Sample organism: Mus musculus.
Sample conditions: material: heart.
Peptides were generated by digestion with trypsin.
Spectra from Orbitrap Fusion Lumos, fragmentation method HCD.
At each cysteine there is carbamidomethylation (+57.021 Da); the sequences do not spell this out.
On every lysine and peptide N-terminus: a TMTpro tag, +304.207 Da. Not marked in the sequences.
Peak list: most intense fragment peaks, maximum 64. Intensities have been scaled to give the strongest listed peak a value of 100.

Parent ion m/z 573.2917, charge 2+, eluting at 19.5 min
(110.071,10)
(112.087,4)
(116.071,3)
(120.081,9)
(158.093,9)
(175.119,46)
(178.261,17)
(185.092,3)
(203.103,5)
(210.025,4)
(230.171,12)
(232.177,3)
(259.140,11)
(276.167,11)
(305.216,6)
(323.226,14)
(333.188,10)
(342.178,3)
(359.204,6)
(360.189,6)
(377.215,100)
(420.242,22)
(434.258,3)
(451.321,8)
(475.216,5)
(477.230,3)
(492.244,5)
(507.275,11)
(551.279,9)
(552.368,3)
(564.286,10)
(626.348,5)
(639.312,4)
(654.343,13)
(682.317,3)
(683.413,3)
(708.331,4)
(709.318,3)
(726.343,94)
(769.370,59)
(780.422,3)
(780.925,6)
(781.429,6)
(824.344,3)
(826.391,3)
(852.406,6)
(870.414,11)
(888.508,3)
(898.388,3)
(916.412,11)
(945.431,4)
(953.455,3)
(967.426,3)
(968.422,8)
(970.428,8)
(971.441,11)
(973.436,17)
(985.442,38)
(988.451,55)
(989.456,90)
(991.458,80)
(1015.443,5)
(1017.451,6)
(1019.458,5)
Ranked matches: {"DSFDTTR": 0.99}
Formula: C42[13C]7H77N11[15N]2O18 | Theoretical neutral mass: 1144.5685 Da | Error: +0.3 ppm | Explained intensity: 49% | Bond coverage: 6 of 6 | Protein match: Alpha-sarcoglycan (Sgca, P82350) | Neutral mass: 1144.569 Da
Peak identities:
  112.087 immonium R-NH3
  120.081 immonium F
  158.093 y(1)-NH3
  175.119 y(1)
  185.092 internal-TT-H2O
  203.103 internal-TT
  259.140 y(2)-NH3
  276.167 y(2)
  305.216 intact tag
  359.204 y(3)-H2O
  360.189 y(3)-NH3
  377.215 y(3)
  420.242 b(1)
  475.216 y(4)-NH3
  492.244 y(4)
  507.275 b(2)
  564.286 precursor-H2O++
  626.348 a(3)
  639.312 y(5)
  654.343 b(3)
  708.331 y(6)-H2O
  709.318 y(6)-NH3
  726.343 y(6)
  769.370 b(4)
  852.406 b(5)-H2O
  870.414 b(5)
  953.455 b(6)-H2O